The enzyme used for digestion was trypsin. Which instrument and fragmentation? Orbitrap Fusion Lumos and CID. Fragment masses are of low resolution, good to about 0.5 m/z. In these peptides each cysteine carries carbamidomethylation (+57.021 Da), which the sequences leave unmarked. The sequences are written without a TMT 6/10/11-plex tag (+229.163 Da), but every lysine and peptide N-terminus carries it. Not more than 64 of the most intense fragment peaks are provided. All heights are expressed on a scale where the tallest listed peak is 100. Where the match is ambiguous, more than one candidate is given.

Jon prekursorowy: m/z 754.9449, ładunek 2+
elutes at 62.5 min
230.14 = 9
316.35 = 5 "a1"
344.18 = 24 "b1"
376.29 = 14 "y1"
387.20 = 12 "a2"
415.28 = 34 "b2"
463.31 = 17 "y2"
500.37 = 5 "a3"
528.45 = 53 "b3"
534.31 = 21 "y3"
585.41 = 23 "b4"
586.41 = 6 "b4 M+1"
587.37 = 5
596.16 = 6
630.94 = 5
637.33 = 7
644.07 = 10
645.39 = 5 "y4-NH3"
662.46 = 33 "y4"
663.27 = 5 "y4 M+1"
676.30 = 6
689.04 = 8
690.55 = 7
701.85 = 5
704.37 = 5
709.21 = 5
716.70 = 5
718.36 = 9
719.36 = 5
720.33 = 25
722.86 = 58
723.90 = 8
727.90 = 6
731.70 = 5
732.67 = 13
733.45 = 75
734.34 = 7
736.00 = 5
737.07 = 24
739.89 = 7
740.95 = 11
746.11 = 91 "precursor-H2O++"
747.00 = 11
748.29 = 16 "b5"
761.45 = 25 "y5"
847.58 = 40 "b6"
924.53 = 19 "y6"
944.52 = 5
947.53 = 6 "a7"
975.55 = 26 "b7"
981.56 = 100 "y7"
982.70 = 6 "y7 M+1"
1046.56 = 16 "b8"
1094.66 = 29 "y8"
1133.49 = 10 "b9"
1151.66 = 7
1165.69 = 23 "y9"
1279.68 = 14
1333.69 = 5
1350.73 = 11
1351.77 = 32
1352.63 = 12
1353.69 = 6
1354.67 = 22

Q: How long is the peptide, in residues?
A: The peptide has 10 residues.

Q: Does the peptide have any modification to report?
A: None.

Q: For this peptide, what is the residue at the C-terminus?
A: That is lysine (K).

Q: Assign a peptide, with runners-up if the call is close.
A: NALGYVQASK - confident, 99%

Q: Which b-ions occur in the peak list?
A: b1, b2, b3, b4, b5, b6, b7, b8 and b9.

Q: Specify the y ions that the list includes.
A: y1, y2, y3, y4, y5, y6, y7, y8 and y9.